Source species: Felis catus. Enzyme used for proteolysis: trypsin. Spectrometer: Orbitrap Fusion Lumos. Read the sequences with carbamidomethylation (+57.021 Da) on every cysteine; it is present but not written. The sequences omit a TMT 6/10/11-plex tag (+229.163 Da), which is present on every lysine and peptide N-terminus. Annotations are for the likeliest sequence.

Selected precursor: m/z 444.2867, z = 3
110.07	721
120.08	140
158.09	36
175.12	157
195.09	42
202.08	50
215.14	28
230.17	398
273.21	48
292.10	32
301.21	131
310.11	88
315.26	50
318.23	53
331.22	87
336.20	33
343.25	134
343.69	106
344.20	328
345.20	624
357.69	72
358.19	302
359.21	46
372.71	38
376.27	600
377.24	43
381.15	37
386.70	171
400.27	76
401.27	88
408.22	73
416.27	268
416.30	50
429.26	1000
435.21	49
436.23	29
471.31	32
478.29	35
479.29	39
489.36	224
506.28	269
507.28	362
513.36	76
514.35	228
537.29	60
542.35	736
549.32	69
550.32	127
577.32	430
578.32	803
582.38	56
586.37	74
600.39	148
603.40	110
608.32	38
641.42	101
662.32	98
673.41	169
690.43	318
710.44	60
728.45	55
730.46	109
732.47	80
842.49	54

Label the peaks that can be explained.
429.26 b_2; 542.35 b_3; 376.27 y_1; 230.17 tag ion; 690.43 y_4; 514.35 a_3; 489.36 y_2; 673.41 y_4-NH3; 301.21 b_1; 603.40 y_3; 641.42 b_4; 401.27 a_2; 586.37 y_3-NH3; 710.44 b_5-H2O; 728.45 b_5; 842.49 b_6; 273.21 a_1

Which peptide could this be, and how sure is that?
AQIVSNLK
Probability correct: 0.99
Competing matches: n/a